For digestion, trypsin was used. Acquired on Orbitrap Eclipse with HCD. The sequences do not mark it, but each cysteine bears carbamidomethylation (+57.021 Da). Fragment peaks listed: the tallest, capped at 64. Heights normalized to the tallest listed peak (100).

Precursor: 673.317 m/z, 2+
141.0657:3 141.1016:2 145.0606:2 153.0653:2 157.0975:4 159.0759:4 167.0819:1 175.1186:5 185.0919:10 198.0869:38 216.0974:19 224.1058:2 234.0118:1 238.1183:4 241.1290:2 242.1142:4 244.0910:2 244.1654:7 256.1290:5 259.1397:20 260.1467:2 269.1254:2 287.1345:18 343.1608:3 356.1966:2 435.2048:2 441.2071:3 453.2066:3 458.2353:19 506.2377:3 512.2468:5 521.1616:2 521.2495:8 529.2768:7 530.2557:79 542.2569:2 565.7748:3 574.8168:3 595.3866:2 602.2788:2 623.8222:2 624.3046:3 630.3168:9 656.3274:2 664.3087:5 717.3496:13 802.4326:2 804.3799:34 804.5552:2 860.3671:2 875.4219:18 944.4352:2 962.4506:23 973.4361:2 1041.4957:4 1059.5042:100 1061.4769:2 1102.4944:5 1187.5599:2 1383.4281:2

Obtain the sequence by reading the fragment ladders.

Precursor record: m/z 673.317 | charge 2+ | neutral mass 1344.619 Da.

The y ladder begins at 19.018 (water plus a proton) and is read from the C-terminus:
y1 175.1186: +156.1008 = R
y ion 458.2353: +283.1167 = a mass that would fit P + W
y ion 529.2768: +71.0415 = A
y ion 630.3168: +101.0400 = T
y ion 717.3496: +87.0328 = S
y ion 804.3799: +87.0303 = S
y ion 875.4219: +71.0420 = A
y ion 962.4506: +87.0287 = S
y ion 1059.5042: +97.0536 = P
y ion 1187.5599: +128.0557 = a mass that would fit Q, or A + G
The last y ion falls 158.07 short of MH+, which corresponds to a mass that would fit A + S, or G + T

From a start of one proton (1.007), the b ions read from the N-terminal end:
b2 159.0759: +158.0686 = a mass that would fit A + S, or G + T
b3 216.0974: +57.0215 = G
b4 287.1345: +71.0371 = A
b ion 542.2569: +255.1224 = residues not identified by this step

From these steps alone: [158.0686 Da]GAPSASSTA[283.1167 Da]R.

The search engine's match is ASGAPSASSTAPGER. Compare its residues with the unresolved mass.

The gap of 158.0686 is AS, calculated 158.069.
The gap of 283.1167 is PGE, calculated 283.117.
Its calculated mass is 1344.627 Da, and the precursor gives 1344.619.

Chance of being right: 99%
Identified fragments: b2-H2O 141.0657; int SG 145.0606; int PS-CO 157.0975; b2 159.0759; int PS-H2O 167.0819; y1 175.1186; int PS 185.0919; b3-H2O 198.0869; b3 216.0974; int APS-H2O 238.1183; int APS 256.1290; a4 259.1397; b4-H2O 269.1254; b4 287.1345; int PSAS 343.1608; y4-NH3 441.2071; b6-H2O 453.2066; y4 458.2353; y5-NH3 512.2468; y11-H2O^2 521.2495; y5 529.2768; y11^2 530.2557; b7 542.2569; y12^2 565.7748; y6 630.3168; prec-H2O^2 664.3087; y7 717.3496; y8 804.3799; y9 875.4219; y10-H2O 944.4352; y10 962.4506; y11-H2O 1041.4957; y11 1059.5042; y13 1187.5599